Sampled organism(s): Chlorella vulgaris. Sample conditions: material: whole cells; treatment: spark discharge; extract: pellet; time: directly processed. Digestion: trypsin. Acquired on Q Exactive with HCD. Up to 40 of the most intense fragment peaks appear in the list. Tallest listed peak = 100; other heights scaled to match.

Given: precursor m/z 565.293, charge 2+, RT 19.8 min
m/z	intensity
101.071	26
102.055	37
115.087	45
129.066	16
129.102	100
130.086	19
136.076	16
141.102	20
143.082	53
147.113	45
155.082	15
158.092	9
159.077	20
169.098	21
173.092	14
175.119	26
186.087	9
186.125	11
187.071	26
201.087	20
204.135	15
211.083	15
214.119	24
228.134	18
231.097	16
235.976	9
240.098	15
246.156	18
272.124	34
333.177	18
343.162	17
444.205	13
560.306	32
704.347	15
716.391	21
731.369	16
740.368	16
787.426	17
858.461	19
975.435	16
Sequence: AAEAAGVVQE(cam)K
Confidence: 75%
Annotation:
  101.071 imm Q
  102.055 imm E
  115.087 a(2)
  129.102 y(1)-H2O
  130.086 y(1)-NH3
  143.082 b(2)
  147.113 y(1)
  228.134 internal-AGV
  272.124 b(3)
  333.177 y(2)
  343.162 b(4)
  444.205 y(3)-NH3
  560.306 y(4)
  716.391 y(6)
  787.426 y(7)
  858.461 y(8)